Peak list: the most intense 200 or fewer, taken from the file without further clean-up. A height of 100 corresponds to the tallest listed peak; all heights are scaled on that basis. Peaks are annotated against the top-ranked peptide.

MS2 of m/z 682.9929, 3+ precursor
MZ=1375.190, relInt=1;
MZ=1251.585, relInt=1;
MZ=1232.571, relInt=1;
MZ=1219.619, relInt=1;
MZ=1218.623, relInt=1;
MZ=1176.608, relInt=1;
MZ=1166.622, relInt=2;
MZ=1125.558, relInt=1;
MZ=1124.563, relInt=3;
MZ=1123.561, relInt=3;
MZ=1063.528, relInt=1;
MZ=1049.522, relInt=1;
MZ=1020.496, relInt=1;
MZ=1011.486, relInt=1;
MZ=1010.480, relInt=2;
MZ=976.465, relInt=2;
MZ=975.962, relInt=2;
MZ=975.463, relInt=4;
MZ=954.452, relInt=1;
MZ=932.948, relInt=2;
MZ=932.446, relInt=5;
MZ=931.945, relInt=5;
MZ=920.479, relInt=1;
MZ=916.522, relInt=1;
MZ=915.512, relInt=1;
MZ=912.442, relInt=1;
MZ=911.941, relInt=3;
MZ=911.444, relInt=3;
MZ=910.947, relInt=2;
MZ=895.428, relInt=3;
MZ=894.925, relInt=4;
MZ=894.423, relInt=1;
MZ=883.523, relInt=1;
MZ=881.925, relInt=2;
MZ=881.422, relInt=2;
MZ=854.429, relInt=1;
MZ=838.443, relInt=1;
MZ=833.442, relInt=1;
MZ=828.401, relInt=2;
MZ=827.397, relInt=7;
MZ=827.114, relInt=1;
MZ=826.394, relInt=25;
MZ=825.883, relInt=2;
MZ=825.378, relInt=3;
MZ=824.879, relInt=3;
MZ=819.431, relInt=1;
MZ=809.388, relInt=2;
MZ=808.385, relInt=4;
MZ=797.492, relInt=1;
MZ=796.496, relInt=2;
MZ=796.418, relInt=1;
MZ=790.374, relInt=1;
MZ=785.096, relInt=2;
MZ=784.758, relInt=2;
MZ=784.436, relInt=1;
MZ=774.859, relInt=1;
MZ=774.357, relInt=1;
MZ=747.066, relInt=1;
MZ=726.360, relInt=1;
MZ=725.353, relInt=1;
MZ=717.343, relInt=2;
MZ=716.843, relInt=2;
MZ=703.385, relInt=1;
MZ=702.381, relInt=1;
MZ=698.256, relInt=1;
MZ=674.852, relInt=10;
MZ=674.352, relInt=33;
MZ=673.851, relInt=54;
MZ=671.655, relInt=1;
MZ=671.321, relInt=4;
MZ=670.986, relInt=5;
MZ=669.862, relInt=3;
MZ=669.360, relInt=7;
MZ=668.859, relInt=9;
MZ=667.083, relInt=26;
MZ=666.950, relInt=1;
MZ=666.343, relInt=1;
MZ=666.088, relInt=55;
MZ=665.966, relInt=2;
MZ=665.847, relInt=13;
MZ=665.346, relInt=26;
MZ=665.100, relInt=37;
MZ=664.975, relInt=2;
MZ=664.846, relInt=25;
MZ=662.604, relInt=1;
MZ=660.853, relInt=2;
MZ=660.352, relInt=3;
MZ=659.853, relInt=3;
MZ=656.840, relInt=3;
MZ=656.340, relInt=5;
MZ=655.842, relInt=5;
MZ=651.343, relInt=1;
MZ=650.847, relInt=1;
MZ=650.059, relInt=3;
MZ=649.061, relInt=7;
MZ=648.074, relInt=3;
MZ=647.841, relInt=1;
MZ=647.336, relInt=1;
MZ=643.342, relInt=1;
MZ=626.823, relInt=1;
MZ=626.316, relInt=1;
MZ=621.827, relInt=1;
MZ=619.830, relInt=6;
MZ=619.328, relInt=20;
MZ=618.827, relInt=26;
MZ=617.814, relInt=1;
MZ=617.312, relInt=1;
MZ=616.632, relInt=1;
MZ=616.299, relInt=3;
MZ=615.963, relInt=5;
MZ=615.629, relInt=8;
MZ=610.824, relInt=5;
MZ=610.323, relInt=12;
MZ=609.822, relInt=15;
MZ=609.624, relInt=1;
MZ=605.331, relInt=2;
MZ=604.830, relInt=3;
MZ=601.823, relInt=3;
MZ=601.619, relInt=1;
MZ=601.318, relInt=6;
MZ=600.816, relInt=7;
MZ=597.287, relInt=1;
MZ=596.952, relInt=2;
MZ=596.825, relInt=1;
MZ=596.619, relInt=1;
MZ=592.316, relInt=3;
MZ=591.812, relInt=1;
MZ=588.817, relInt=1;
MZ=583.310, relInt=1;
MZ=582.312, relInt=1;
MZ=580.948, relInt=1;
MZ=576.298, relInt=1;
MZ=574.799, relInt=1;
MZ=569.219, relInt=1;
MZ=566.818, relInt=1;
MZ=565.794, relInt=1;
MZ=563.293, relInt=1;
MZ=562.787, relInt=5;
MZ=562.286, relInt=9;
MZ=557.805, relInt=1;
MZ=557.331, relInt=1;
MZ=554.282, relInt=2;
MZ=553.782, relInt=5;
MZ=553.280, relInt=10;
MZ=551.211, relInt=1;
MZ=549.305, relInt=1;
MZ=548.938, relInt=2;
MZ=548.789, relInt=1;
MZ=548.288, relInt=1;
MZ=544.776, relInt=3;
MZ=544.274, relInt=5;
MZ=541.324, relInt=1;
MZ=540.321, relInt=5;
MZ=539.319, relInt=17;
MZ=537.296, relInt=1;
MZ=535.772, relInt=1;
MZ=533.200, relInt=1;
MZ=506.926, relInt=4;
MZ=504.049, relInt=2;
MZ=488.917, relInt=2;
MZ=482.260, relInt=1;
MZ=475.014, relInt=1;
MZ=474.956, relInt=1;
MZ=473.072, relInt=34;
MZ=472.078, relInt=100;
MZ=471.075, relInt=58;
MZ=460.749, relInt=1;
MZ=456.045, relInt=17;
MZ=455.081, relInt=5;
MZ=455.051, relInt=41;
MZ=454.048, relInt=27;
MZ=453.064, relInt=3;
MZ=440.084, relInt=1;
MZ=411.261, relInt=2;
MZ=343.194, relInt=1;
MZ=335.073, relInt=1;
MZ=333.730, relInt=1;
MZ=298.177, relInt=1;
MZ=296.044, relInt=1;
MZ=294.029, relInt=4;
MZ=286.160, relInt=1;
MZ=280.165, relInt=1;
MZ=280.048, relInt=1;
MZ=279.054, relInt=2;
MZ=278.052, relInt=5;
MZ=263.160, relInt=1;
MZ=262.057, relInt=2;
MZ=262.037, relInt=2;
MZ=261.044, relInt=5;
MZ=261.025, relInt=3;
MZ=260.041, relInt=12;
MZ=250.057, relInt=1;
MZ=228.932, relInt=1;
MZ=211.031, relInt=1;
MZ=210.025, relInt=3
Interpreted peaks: 482.260 (y4) | 819.431 (y7) | 920.479 (y8) | 460.749 (y8(2+)) | 1049.522 (y9) | 716.843 (y12(2+)) | 774.357 (y13(2+)) | 824.879 (y14(2+)) | 881.422 (y15(2+)) | 931.945 (y16(2+)) | 975.463 (y17(2+)) | 717.343 (y12(2+) M+1) | 774.859 (y13(2+) M+1) | 825.378 (y14(2+) M+1) | 825.883 (y14(2+) M+2) | 881.925 (y15(2+) M+1) | 932.446 (y16(2+) M+1) | 932.948 (y16(2+) M+2) | 975.962 (y17(2+) M+1) | 976.465 (y17(2+) M+2)
Interpretation: PSTLTDGYYETSIHSFTK
Estimated confidence: low
Alternative assignments: -
Precursor neutral mass: 2045.957 Da

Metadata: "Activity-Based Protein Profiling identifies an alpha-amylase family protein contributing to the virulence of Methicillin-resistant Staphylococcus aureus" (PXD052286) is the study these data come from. The sample was taken from Staphylococcus aureus. Conditions of this sample: strain: USA300 JE2; material: cells; medium: tryptic soy agar with 100 mM MgCl2; time: 24 h growth; extract: streptavidin enrichment of probe-labelled proteins. Digestion was done with trypsin. The peptide ions were fragmented by CID; the mass spectrometer was LTQ Orbitrap.